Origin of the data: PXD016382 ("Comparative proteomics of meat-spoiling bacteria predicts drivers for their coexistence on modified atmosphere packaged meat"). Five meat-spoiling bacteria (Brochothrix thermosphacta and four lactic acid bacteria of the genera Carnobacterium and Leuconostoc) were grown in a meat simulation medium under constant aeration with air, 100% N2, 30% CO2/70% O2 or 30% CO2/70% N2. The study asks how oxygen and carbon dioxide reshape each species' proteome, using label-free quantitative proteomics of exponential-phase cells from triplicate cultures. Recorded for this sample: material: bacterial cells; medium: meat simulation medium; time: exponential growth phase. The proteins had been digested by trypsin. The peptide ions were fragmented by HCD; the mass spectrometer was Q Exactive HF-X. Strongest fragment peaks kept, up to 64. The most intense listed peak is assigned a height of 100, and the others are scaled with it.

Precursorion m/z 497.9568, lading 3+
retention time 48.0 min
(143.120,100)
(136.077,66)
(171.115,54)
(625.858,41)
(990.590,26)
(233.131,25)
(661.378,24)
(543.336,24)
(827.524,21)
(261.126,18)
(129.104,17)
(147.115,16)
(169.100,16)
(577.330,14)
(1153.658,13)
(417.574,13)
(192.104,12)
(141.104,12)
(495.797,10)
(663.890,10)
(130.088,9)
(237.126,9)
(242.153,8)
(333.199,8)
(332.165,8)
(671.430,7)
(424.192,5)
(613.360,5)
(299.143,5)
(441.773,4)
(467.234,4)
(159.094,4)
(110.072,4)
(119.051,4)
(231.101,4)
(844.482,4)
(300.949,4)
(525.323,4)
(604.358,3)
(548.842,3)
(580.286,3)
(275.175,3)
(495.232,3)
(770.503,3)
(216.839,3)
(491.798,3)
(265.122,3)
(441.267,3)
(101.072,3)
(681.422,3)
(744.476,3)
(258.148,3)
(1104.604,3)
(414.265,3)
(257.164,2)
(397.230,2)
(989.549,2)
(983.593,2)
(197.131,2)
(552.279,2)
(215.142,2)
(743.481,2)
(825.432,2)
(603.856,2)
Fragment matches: a2 = 143.120 | imm Y = 136.077 | b2 = 171.115 | y10^2 = 625.858 | y8 = 990.590 | internal PY-CO = 233.131 | y11^2 = 661.378 | y4 = 543.336 | y7 = 827.524 | internal PY = 261.126 | y1-H2O = 129.104 | y1 = 147.115 | internal AP = 169.100 | y9^2 = 577.330 | y9 = 1153.658 | y10^3 = 417.574 | internal AP-CO = 141.104 | y8^2 = 495.797 | y1-NH3 = 130.088 | b3 = 242.153 | y2 = 333.199 | internal APY = 332.165 | y5 = 671.430 | internal PYY = 424.192 | imm W = 159.094 | y4-H2O = 525.323 | internal PYYGV = 580.286 | internal APYY = 495.232 | y6 = 770.503 | y7^2 = 414.265 | internal PLW = 397.230
Ranked matches:
#1 AVAPYYGVKPLWK (0.99)
PTMs: none; Molecular formula: C75H110N16O16; Theoretical neutral mass: 1490.8286 Da; Precursor error: +13.4 ppm; Cleavages seen: 10 of 12; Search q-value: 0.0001; Observed mass: 1490.849 Da